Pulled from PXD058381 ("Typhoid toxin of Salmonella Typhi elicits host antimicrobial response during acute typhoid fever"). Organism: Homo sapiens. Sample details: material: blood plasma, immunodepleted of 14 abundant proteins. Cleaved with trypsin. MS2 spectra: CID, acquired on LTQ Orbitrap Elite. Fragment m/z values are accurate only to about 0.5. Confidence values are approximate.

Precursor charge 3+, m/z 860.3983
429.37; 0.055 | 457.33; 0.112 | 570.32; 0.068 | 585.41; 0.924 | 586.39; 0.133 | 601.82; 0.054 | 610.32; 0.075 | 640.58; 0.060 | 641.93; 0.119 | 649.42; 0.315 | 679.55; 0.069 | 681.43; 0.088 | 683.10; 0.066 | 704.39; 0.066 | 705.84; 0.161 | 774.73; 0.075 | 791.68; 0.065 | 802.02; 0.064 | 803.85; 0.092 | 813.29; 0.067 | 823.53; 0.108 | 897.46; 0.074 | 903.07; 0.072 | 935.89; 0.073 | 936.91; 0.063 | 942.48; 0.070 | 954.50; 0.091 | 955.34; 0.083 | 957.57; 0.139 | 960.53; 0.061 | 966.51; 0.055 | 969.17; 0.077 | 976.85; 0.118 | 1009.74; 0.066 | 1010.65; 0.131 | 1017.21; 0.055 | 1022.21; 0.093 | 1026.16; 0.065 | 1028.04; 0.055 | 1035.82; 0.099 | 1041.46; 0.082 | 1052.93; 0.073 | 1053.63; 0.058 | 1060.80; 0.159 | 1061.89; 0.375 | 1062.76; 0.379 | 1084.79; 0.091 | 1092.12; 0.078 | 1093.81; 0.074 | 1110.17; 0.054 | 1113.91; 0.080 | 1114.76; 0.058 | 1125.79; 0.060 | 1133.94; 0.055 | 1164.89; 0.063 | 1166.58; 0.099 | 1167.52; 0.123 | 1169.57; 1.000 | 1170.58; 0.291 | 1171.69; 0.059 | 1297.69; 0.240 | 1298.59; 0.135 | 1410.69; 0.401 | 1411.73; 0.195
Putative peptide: TLEIPGNS(fo)DPNMIPDGDFNSYVR 0.30 or (fo)-TLEIPGNSDPNMIPDGDFNSYVR 0.05
Neutral mass: 2578.173 Da
Fragment assignments (best match):
  957.57 y8
  1169.57 y10
  585.41 y10++
  641.93 y11++
  1061.89 y19++
  457.33 b4
  1166.58 b11
  1297.69 b12
  649.42 b12++
  1410.69 b13
  705.84 b13++
  823.53 b8-NH3
  1170.58 y10 isotope
  1298.59 b12 isotope
  1411.73 b13 isotope